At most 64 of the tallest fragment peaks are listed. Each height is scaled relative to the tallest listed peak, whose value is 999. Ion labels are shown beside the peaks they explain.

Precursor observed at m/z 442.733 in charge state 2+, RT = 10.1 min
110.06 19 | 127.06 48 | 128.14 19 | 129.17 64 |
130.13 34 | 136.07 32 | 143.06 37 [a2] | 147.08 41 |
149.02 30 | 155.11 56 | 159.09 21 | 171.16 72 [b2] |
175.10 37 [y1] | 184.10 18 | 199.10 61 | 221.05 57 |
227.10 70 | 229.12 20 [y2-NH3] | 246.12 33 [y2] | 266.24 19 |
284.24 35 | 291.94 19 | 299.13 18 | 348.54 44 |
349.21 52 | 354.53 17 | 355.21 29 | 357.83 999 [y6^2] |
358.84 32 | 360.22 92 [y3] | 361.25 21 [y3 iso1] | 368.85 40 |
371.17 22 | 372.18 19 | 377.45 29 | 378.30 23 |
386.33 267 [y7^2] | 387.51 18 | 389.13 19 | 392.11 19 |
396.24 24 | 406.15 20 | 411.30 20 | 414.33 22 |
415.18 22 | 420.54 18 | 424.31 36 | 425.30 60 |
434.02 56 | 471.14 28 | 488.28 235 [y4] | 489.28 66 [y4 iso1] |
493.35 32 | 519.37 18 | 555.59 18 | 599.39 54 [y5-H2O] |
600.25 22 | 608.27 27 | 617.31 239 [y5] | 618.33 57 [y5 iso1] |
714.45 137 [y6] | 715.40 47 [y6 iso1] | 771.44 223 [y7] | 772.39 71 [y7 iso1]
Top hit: LGPEQNAR 99%
PTMs: none
Calculated mass: 883.4512 Da
Share of listed intensity explained: 65%
Order not shown by the fragments: none

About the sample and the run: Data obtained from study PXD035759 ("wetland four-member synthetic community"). Sample details: organism: Ruminiclostridium cellulolyticum + Desulfovibrio vulgaris + Methanospirillum hungatei + Methanosaeta concilii; strain: H10 + Hildenborough + JF-1 + GP6; material: cells (quad-culture cell pellet); medium: modified VM medium with 10 g/L cellulose. For digestion, trypsin was used. These are HCD spectra acquired on LTQ Orbitrap Elite. The fragment scans are low resolution (about ±0.5 m/z).